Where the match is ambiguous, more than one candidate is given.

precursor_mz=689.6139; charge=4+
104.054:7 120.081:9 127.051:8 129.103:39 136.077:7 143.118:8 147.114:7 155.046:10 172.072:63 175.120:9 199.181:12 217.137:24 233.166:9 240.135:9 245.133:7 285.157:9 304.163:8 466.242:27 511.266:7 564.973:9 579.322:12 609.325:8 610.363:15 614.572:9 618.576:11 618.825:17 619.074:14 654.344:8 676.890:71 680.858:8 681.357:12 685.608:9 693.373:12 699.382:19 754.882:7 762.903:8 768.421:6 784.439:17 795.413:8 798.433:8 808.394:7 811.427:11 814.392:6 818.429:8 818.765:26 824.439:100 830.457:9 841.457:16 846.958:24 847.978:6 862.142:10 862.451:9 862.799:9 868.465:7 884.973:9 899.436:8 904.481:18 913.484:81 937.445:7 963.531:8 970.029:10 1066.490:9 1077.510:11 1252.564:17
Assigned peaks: Imm-Y 136.08 | b2-NH3 155.05 | b2 172.07 | y1 175.12 | b3 285.16 | y3 466.24 | b9++ 511.27 | y4 579.32 | y19++++ 618.58 | y19++++ iso1 618.83 | y19++++ iso2 619.07 | y15+++ 654.34 | y5 693.37 | y11++ 754.88 | b7 795.41 | y6 808.39 | y12++ 811.43 | b20+++ 818.43 | y19+++ 824.44 | y20+++ 862.14 | y7 937.45 | y8 1066.49 | y9 1252.56
Ranking:
  GNLPQREPEILKKWEEDNLYQR | 99%
Modified residues: none; Calculated mass: 2754.4089 Da; Precursor mass error: +6.4 ppm; Share of listed intensity explained: 39%; Backbone bonds with an ion: 15 of 21; Order taken from the database: G1-N2, P4-E7, P8-E9

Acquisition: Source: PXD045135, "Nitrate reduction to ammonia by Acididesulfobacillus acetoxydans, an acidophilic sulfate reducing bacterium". The sample was prepared from Acididesulfobacillus acetoxydans. Sample conditions: strain: DSM 29876; material: cells; medium: anoxic basal medium with glycerol and yeast extract; time: mid-exponential phase; treatment: nitrate as electron acceptor (20 mM nitrate). Protein cleavage by trypsin. Which instrument and fragmentation? Orbitrap Exploris 480 and HCD.